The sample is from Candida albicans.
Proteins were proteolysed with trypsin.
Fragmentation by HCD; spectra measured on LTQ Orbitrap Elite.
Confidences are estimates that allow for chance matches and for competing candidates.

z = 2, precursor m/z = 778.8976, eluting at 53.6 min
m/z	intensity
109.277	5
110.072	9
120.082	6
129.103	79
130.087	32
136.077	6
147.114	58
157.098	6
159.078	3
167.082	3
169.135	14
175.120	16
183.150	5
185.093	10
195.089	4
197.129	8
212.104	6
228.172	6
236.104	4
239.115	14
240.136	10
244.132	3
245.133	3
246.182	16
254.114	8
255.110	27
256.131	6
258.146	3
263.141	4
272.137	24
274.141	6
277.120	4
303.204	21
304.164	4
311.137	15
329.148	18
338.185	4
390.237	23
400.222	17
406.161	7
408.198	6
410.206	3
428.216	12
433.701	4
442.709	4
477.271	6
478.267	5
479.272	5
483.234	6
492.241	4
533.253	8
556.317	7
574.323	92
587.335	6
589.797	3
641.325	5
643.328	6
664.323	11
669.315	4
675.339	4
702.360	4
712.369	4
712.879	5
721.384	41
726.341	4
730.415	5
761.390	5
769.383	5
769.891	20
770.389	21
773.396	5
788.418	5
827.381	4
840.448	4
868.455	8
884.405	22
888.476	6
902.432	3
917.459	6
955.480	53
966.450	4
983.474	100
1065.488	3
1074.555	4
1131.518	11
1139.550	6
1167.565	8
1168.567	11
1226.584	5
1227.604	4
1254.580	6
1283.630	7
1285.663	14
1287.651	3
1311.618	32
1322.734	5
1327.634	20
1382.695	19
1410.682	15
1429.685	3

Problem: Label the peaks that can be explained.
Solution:
ion	m/z
y_1 +K	147.114
y_2 +V	246.182
y_3 +G	303.204
y_4 +S	390.237
y_5 +S	477.271
y_6 +P	574.323
y_8 +GV	730.415
y_10 +GT	888.476
y_11 +W	1074.555
y_13 +PN	1285.663
y_13++	643.328
y_14++ +R	721.384
b_2 +DR	272.137
b_4 +PN	483.234
b_5 +W	669.315
b_6 +G	726.341
b_7 +T	827.381
b_8 +G	884.405
b_8++	442.709
b_9 +V	983.474
b_9++	492.241
b_11 +PS	1167.565
b_12 +S	1254.580
b_13 +G	1311.618
b_14 +V	1410.682
y_1-H2O	129.103
y_1-NH3	130.087
y_2-H2O	228.172
y_6-H2O	556.317
y_14-NH3++	712.879
b_2-NH3	255.110
b_8-H2O++	433.701
b_9-NH3	966.450
a_9	955.480
a_14	1382.695
precursor-H2O++	769.891
precursor-NH3++	770.389
internal GV	157.098
internal GT	159.078
internal PS-H2O	167.082
internal VP-CO	169.135
internal PS	185.093
internal VP	197.129
internal PN	212.104
internal TGV-H2O	240.136
internal SGV	244.132
internal TGV	258.146
internal PSSG	329.148
internal PSSGV	428.216
b_11 M+1	1168.567

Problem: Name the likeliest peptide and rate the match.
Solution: DRPNWGTGVPSSGVK
Confidence: 0.99

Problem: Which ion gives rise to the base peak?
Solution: mz=983.474; ion=b_9; description=the first 9 residues (DRPNWGTGV), charge 1+

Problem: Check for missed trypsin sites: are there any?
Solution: No missed cleavages.

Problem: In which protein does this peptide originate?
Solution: Tfs1p (TFS1, Q5A1M1), residues 220 to 234.